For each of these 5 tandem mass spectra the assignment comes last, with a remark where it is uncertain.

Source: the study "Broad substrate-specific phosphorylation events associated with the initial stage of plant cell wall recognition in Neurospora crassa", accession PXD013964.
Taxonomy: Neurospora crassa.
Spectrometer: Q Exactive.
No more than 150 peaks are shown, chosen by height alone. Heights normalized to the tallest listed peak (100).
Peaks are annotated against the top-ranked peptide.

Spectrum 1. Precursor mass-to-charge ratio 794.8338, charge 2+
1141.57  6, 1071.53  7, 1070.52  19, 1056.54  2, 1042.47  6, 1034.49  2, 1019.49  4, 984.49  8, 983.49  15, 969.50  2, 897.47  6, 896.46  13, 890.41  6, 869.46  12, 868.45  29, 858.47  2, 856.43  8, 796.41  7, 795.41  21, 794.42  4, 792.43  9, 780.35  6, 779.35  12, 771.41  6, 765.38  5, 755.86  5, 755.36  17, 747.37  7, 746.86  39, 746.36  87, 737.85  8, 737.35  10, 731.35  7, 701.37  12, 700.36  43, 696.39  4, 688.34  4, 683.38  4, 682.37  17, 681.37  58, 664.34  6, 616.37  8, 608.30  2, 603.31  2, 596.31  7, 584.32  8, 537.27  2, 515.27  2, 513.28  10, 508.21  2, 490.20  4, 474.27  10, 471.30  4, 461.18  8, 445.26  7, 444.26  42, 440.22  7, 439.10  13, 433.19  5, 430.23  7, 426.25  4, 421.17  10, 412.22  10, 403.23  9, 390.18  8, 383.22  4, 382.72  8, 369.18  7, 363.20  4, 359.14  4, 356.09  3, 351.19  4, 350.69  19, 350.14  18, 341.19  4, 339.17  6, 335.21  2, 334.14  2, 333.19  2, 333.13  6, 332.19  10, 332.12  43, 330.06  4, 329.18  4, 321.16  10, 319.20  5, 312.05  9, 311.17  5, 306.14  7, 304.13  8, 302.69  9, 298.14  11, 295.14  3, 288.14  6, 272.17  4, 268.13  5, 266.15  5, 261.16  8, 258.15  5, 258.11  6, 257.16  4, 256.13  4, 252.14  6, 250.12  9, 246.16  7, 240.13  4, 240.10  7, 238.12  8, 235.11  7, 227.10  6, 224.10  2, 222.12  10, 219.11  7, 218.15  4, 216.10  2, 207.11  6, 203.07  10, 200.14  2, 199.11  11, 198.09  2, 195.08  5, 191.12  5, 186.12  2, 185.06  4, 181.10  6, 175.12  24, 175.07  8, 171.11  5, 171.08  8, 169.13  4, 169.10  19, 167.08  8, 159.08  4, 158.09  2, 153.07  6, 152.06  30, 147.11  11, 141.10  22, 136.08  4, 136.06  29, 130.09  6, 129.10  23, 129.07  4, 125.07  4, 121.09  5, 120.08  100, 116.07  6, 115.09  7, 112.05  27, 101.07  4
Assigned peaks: 175.12 = y(1), 246.16 = y(2), 444.26 = y(4), 779.35 = y(7), 390.18 = y(7)++, 203.07 = b(2), 350.14 = b(3), 421.17 = b(4), 508.21 = b(5), 158.09 = y(1)-NH3, 426.25 = y(4)-H2O, 513.28 = y(5)-H3PO4, 584.32 = y(6)-H3PO4, 681.37 = y(7)-H3PO4, 341.19 = y(7)-H3PO4++, 896.46 = y(9)-H3PO4, 983.49 = y(10)-H3PO4, 1070.52 = y(11)-H3PO4, 1141.57 = y(12)-H3PO4, 688.34 = y(14)-H3PO4++, 185.06 = b(2)-H2O, 332.12 = b(3)-H2O, 490.20 = b(5)-H2O, 175.07 = a(2), 288.14 = int. SFA-H2O, 306.14 = int. SFA, 120.08 = immonium F, 121.09 = immonium F 13C, 333.13 = b(3)-H2O 13C, 445.26 = y(4) 13C, 682.37 = y(7)-H3PO4 13C, 683.38 = y(7)-H3PO4 13C2, 780.35 = y(7) 13C, 897.47 = y(9)-H3PO4 13C, 984.49 = y(10)-H3PO4 13C, 1071.53 = y(11)-H3PO4 13C
Candidates, best first:
  DSFASSTNPAS(ph)PTAR | secure
Mods: phosphorylation on S11 | Molecular formula: C62H98N19O28P | Calculated monoisotopic mass: 1587.6566 Da | Matched intensity: 34%

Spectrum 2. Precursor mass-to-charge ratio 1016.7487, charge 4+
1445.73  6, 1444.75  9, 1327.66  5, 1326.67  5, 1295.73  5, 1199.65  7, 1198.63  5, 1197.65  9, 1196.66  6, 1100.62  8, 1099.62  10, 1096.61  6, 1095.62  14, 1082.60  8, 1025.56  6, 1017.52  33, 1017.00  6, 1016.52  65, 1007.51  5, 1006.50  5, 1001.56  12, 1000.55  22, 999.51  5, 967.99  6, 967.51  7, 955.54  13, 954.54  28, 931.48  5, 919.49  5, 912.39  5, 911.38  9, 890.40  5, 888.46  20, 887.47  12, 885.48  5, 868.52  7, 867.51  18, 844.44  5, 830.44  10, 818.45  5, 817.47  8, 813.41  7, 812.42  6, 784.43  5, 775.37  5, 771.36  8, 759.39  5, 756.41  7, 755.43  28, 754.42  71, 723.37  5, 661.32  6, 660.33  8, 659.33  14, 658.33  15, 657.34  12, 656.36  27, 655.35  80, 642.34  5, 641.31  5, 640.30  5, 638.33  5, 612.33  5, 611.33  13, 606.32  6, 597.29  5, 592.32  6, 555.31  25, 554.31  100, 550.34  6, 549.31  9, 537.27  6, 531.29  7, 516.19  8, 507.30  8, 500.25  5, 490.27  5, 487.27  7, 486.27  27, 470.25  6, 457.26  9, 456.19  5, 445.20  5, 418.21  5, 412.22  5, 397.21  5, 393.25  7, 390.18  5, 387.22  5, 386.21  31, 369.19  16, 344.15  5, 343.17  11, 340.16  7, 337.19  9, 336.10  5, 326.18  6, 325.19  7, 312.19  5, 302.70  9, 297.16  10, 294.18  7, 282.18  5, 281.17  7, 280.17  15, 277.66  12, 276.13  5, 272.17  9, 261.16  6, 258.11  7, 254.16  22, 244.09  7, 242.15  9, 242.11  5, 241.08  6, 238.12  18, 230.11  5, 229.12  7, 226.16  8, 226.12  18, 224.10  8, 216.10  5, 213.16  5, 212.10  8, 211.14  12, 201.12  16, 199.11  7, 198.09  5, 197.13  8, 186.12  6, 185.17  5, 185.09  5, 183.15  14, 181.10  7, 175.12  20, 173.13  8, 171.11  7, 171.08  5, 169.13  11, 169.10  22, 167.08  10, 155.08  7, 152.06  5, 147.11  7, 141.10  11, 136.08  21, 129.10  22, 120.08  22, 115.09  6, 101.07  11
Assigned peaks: none made
Candidates, best first: no reliable match

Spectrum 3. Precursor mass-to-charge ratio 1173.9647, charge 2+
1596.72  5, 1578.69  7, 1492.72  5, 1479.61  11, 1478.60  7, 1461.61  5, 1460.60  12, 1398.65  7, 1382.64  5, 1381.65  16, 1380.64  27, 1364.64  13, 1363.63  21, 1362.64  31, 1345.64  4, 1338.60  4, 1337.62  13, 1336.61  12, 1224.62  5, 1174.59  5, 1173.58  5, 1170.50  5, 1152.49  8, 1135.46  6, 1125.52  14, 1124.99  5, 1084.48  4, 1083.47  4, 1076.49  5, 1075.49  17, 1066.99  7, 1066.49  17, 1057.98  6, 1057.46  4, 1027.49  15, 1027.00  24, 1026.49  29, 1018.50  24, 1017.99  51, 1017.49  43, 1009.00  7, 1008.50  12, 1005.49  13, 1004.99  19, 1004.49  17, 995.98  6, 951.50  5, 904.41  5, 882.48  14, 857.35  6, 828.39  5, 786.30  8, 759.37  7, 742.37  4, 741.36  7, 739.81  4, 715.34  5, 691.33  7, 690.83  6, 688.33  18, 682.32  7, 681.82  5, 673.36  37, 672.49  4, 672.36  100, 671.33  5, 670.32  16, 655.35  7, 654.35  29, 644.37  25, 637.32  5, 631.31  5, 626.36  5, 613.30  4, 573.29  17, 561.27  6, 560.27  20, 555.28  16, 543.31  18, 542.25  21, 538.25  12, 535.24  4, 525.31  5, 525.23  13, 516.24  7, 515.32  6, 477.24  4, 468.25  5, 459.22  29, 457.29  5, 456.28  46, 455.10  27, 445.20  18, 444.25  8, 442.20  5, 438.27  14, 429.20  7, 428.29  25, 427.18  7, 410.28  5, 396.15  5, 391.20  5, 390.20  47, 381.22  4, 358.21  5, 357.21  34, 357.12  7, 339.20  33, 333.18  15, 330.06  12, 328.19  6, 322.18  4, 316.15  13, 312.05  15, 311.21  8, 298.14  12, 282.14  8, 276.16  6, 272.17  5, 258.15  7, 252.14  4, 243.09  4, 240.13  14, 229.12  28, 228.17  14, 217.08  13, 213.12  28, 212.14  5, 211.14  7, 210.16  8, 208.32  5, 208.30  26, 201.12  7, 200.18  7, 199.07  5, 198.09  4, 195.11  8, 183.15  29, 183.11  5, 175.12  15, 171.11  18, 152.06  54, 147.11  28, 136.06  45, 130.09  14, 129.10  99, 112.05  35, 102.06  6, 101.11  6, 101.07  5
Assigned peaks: none made
Candidates, best first: no reliable match

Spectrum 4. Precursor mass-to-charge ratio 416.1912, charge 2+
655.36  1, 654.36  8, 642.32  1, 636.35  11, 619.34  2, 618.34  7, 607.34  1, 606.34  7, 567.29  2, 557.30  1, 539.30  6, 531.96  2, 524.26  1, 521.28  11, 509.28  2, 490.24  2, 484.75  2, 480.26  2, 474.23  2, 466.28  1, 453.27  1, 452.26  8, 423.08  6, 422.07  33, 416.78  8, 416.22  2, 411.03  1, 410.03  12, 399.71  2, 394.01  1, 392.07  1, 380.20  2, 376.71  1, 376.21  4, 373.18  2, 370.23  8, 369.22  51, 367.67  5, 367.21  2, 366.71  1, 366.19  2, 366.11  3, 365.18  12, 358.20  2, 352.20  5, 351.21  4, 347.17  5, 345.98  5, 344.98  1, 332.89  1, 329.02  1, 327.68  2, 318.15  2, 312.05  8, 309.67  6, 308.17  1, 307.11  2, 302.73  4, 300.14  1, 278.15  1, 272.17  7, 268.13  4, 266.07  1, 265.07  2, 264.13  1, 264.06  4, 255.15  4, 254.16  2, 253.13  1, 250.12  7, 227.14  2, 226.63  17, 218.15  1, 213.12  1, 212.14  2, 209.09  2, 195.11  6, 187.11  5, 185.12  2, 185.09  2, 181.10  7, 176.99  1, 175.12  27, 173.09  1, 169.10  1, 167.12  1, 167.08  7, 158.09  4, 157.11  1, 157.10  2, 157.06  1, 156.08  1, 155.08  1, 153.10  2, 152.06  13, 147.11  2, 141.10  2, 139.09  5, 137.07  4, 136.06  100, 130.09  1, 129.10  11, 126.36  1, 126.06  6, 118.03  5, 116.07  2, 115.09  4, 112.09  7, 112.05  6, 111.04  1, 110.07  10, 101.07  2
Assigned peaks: 175.12 = y(1), 272.17 = y(2), 369.22 = y(3), 466.28 = y(4), 366.11 = b(3), 157.11 = y(1)-H2O, 158.09 = y(1)-NH3, 254.16 = y(2)-H2O, 255.15 = y(2)-NH3, 351.21 = y(3)-H2O, 352.20 = y(3)-NH3, 167.08 = b(2)-H3PO4, 268.13 = b(3)-H3PO4, 365.18 = b(4)-H3PO4, 367.21 = p-H3PO4++, 112.09 = immonium R-NH3, 366.19 = b(4)-H3PO4 13C, 370.23 = y(3) 13C
Candidates, best first:
  S(ph)PTPPPR | favoured
  SPT(ph)PPPR | outside chance
Same sequence; the site is what is uncertain.

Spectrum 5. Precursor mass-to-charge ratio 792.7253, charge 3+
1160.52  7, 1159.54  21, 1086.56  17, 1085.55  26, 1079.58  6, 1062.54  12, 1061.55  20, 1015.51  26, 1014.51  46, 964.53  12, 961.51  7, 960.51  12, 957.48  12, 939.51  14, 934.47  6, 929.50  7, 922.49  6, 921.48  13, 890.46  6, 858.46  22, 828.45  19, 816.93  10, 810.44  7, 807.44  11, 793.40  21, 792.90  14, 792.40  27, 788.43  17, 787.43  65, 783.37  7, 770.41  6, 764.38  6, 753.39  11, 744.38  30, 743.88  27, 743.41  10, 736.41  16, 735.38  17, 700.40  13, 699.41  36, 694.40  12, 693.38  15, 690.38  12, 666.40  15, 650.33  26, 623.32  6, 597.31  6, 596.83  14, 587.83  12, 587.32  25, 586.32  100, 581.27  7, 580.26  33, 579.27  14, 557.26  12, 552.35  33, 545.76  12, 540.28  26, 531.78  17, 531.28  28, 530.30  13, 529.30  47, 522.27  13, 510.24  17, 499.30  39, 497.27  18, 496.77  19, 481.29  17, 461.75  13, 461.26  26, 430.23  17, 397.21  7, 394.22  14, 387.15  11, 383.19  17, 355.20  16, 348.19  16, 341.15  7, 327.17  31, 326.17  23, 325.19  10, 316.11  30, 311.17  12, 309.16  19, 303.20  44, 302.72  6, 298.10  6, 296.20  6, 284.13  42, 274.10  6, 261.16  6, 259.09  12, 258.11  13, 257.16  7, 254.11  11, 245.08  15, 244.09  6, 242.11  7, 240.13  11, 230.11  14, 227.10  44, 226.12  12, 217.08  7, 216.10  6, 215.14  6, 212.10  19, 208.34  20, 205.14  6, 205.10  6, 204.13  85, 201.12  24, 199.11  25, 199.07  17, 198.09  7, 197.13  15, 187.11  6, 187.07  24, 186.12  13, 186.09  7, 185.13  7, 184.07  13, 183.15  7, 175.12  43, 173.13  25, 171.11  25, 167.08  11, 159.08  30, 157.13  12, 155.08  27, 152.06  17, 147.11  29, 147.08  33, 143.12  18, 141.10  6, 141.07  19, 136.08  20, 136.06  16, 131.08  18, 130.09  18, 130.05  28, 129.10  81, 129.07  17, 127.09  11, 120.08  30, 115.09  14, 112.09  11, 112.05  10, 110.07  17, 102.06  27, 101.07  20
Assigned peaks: none made
Candidates, best first: unassigned